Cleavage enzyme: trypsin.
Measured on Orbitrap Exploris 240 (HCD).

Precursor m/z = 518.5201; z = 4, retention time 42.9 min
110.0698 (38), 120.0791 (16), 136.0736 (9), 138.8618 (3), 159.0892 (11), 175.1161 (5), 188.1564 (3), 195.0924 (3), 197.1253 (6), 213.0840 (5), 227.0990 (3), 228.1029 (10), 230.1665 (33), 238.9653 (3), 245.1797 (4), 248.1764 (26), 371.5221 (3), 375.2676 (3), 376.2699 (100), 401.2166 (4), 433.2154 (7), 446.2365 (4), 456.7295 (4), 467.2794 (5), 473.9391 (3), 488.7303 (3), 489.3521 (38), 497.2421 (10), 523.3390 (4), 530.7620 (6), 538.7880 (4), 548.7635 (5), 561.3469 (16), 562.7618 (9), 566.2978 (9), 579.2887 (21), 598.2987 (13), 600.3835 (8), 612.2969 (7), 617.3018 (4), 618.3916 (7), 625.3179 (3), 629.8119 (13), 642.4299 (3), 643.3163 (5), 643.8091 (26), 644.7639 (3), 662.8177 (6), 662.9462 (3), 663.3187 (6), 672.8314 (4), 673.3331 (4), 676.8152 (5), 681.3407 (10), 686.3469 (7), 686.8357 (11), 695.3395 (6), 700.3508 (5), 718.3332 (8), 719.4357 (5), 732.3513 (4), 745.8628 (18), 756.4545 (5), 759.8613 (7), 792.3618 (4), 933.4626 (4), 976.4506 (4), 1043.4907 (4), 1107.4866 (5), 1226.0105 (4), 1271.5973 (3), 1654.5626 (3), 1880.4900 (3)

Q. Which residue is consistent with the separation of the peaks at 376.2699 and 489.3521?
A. Gap 113.0822: leucine or isoleucine (L/I), residue mass 113.0841.

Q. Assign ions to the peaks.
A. y1 (376.2699), y2 (489.3521), tag ion (230.1665), b7++ (497.2421), Y immonium (136.0736), b8++ (562.7618), y3-H2O (600.3835), b11-H2O++ (718.3332), b6++ (433.2154), y3 (618.3916), b9++ (612.2969), b2-CH4SO (197.1253), b8-NH3 (1107.4866), y4 (719.4357), b10++ (676.8152), b7-NH3 (976.4506), y2++ (245.1797), b7-NH3++ (488.7303)

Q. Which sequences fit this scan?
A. M(ox)IREYRQMVETELK(tmt), probability 99%

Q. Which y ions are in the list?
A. y1, y2, y3 and y4.

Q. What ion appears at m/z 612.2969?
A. m/z 612.2969 is assigned as b9++, that is, the first 9 residues (MIREYRQMV), charge 2+.

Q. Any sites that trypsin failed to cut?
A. 2: after R3 and R6.

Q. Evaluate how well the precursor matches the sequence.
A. That is an error of -14.1 ppm, since the calculated m/z is 518.5274.